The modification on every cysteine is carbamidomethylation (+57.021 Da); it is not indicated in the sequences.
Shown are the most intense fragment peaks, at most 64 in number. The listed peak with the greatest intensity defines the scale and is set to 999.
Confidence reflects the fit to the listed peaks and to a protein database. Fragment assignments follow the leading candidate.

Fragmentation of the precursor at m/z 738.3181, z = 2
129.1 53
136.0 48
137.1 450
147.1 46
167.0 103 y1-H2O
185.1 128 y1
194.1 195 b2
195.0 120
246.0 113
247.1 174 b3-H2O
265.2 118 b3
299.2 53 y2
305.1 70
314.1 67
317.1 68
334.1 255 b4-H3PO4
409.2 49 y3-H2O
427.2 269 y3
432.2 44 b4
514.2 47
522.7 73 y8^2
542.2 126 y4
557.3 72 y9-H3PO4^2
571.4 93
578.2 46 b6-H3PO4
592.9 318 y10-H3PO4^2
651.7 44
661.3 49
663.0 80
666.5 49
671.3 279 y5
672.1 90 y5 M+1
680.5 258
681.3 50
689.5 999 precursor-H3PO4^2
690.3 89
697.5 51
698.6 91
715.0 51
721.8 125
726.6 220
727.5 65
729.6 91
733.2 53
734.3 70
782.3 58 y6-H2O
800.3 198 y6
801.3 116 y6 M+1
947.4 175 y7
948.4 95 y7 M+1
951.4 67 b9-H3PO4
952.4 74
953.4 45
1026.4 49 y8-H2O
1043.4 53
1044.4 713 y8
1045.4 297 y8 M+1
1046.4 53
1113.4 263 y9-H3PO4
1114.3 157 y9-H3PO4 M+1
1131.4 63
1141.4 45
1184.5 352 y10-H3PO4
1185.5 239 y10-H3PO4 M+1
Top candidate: GK[Label:13C(6)15N(2)]AS[Phospho]PFEEDQNR[Label:13C(6)15N(4)] 99%
Mass error: +0.5 ppm
Precursor neutral mass: 1474.622 Da
Order taken from the database: G1-K2

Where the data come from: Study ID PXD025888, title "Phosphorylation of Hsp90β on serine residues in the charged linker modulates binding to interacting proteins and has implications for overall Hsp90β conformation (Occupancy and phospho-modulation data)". The sample originates from Homo sapiens. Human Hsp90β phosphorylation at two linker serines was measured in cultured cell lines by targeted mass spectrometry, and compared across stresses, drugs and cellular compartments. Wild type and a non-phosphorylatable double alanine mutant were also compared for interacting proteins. Mass spectrometer: Orbitrap Fusion. Fragment masses are of low resolution, good to about 0.5 m/z.